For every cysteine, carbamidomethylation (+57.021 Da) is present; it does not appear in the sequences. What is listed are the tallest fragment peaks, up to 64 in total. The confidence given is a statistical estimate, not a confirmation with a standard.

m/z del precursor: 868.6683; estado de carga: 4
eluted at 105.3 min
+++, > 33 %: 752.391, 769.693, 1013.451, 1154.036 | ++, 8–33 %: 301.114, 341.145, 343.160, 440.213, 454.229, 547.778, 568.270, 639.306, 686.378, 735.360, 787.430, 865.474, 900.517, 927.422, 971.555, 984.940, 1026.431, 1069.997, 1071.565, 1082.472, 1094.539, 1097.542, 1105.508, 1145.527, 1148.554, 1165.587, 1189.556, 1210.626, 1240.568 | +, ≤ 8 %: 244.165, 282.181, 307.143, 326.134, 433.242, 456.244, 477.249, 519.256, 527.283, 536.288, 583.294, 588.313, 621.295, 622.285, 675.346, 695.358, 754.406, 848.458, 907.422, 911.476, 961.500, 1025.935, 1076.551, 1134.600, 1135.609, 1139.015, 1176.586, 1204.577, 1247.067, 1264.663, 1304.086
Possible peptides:
1) NPEVQALLNDAPALGDYLDEESREHFAGLCK (good, 95%)
PTMs: only the fixed ones
Bonds covered: 18 of 30
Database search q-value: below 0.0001
Taxon: Escherichia coli
Residues the ladder does not order: N1-E3, Y17-E21, S22-H25, F26-A27, G28-L29, C30-K31
Peak labels: 307.143 -> y(2) +CK, 477.249 -> y(4) +GL, 695.358 -> y(6) +FA, 1204.577 -> y(10), 927.422 -> y(15)^2, 984.940 -> y(16)^2 +D, 1013.451 -> y(17)^2 +G, 1069.997 -> y(18)^2 +L, 1105.508 -> y(19)^2 +A, 1154.036 -> y(20)^2 +P, 769.693 -> y(20)^3, 1189.556 -> y(21)^2 +A, 1247.067 -> y(22)^2 +D, 1304.086 -> y(23)^2 +N, 907.422 -> y(24)^3 +L, 341.145 -> b(3) +NPE, 440.213 -> b(4) +V, 568.270 -> b(5) +Q, 639.306 -> b(6) +A, 752.391 -> b(7) +L, 865.474 -> b(8) +L, 1094.539 -> b(10) +ND, 1165.587 -> b(11) +A, 1145.527 -> y(20)-NH3^2, 621.295 -> b(6)-H2O, 622.285 -> b(6)-NH3, 735.360 -> b(7)-NH3, 848.458 -> b(8)-NH3, 961.500 -> b(9)-H2O, 1148.554 -> b(11)-NH3, 282.181 -> internal PAL, 301.114 -> internal NDA, 343.160 -> internal LND, 454.229 -> internal PEVQ, 456.244 -> internal LLND

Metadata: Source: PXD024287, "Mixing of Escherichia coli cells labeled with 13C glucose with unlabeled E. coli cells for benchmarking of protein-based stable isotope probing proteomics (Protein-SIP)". Source species: Escherichia coli. Conditions of this sample: strain: K-12; material: cell pellet; medium: M9 minimal medium with glucose. Protease for the digest: trypsin. Fragmentation by HCD; spectra measured on Q Exactive Plus.